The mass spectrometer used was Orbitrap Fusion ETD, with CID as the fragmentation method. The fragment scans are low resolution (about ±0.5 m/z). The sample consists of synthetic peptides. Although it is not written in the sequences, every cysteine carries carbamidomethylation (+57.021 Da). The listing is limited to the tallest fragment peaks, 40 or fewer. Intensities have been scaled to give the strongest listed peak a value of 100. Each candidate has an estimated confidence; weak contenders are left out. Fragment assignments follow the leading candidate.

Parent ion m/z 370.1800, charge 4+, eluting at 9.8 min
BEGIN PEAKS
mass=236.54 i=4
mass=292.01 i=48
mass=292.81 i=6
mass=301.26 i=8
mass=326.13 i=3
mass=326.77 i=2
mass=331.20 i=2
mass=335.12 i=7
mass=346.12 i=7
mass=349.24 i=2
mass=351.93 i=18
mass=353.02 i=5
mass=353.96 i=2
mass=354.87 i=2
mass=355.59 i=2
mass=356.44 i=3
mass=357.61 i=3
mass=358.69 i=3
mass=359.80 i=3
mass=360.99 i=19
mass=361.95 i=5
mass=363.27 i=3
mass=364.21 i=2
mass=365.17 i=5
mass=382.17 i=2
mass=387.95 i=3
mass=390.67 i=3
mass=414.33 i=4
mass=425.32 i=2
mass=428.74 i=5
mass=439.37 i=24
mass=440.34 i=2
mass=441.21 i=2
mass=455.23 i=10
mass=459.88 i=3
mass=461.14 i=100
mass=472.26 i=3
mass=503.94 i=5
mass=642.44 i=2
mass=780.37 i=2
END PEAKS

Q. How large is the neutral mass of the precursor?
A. That works out to 1476.691 Da: (m/z − 1.00728) × 4.

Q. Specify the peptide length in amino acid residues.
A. 13 amino acid residues.

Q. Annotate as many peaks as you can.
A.
| m/z | ion |
|---|---|
| 472.26 | y3 +HCR |
| 301.26 | y4^2+ +E |
| 414.33 | y6^2+ +PE |
| 461.14 | y12^3+ |
| 326.13 | b7^2+ |
| 439.37 | b9^2+ +PE |
| 503.94 | b10^2+ +E |
| 455.23 | y3-NH3 or y12-H2O^3+ |

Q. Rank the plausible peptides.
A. PPASRAAPEEHCR
Chance of being right: 0.99
Could also be: nothing close

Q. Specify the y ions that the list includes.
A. y3, y4, y6 and y12.